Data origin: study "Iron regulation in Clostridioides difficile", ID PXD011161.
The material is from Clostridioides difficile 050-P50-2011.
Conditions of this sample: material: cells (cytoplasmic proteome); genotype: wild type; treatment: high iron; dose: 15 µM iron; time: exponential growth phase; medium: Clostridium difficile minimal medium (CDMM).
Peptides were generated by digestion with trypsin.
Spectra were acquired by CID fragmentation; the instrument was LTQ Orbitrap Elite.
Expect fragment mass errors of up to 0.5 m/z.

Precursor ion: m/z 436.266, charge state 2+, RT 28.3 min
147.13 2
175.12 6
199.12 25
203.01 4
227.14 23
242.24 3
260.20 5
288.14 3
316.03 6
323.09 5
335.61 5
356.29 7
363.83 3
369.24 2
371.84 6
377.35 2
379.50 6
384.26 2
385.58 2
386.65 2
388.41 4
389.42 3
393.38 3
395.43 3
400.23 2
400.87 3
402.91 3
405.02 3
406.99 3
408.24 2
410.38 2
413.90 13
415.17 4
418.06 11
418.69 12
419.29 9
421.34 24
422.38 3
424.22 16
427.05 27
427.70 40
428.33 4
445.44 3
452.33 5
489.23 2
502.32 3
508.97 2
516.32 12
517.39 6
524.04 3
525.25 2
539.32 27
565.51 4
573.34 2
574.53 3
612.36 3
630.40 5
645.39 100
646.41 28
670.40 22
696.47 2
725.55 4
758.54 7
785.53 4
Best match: IIEAGIQK 95%
Calculated monoisotopic mass: 870.5175 Da
Matched intensity: 45%
Backbone bonds with an ion: 6 of 7
Species: Clostridioides difficile
Annotation:
y6 645.39
prec-H2O++ 427.70
y6 isotope 646.41
a2 199.12
b2 227.14
y5 516.32
y7 758.54
b3 356.29
y3 388.41
b7 725.55
y4 445.44
y1 147.13